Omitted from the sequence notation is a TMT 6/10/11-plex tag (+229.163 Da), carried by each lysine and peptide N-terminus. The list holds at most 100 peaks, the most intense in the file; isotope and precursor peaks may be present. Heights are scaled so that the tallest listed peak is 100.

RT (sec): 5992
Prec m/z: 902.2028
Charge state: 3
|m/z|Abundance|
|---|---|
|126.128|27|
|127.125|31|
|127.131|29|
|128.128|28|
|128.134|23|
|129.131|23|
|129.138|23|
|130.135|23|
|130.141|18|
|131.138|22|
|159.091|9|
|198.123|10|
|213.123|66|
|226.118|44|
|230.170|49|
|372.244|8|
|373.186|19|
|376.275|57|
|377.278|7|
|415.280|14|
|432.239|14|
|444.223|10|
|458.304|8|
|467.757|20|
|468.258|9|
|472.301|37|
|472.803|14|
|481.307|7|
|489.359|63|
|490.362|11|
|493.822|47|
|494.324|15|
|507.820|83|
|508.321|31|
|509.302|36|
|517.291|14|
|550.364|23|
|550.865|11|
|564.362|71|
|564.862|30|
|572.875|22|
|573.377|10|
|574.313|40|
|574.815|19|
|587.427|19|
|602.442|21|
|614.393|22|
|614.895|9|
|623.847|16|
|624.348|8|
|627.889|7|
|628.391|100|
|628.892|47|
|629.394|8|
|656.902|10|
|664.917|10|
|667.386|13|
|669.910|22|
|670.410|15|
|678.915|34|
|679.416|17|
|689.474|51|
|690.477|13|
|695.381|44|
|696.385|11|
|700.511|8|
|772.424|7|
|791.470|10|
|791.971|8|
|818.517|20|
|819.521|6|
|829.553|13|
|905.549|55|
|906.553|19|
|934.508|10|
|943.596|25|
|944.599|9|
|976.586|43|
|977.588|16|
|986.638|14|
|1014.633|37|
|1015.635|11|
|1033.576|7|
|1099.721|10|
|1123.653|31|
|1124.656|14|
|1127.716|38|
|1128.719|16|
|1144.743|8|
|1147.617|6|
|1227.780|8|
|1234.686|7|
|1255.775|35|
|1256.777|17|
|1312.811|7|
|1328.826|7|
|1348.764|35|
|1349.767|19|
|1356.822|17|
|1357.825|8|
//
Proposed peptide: KLENALQTPQFASESILK (99%)
Modifications: only the fixed ones
Theoretical neutral mass: 2703.5780 Da
Mass error: +3.2 ppm
Intensity explained: 75%
Bond coverage: 16 of 17
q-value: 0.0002
Precursor neutral mass: 2703.587 Da
Order taken from the database: P9-Q10
Ions assigned: reporter at 126.13 | reporter at 127.13 | reporter at 127.13 | reporter at 128.13 | reporter at 128.13 | reporter at 129.13 | reporter at 129.14 | reporter at 130.14 | reporter at 130.14 | reporter at 131.14 | int. PQ-CO at 198.12 | int. PQ at 226.12 | tag ion at 230.17 | int. PQF at 373.19 | y1 at 376.28 | y1 iso1 at 377.28 | b3^2+ at 415.28 | int. PQFA at 444.22 | b4^2+ at 472.30 | b4^2+ iso1 at 472.80 | y2 at 489.36 | y2 iso1 at 490.36 | b5^2+ at 507.82 | b5^2+ iso1 at 508.32 | b6^2+ at 564.36 | b6^2+ iso1 at 564.86 | b1 at 587.43 | y3 at 602.44 | b7^2+ at 628.39 | b7^2+ iso1 at 628.89 | b7^2+ iso2 at 629.39 | b8-H2O^2+ at 669.91 | b8-H2O^2+ iso1 at 670.41 | b8^2+ at 678.92 | b8^2+ iso1 at 679.42 | y4 at 689.47 | y4 iso1 at 690.48 | b2 at 700.51 | b10^2+ at 791.47 | b10^2+ iso1 at 791.97 | y5 at 818.52 | y5 iso1 at 819.52 | b3 at 829.55 | y6 at 905.55 | y6 iso1 at 906.55 | b4 at 943.60 | b4 iso1 at 944.60 | y7 at 976.59 | y7 iso1 at 977.59 | a5 at 986.64 | b5 at 1014.63 | b5 iso1 at 1015.64 | a6 at 1099.72 | y8 at 1123.65 | y8 iso1 at 1124.66 | b6 at 1127.72 | b6 iso1 at 1128.72 | a7 at 1227.78 | y9-NH3 at 1234.69 | b7 at 1255.78 | b7 iso1 at 1256.78 | a8 at 1328.83 | y10 at 1348.76 | y10 iso1 at 1349.77 | b8 at 1356.82 | b8 iso1 at 1357.83

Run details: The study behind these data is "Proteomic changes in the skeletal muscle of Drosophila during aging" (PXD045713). Origin (species): Drosophila melanogaster. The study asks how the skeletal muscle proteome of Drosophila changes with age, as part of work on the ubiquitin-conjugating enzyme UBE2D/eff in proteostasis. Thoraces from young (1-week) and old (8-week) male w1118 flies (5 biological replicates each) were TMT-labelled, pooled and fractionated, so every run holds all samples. The sample: run type: fraction series; strain: w1118; material: thorax (skeletal muscle), male; mixed conditions: age 1 week and 8 weeks; fraction: 2. Digestion protease: trypsin. Recorded with HCD fragmentation (instrument: Orbitrap Fusion).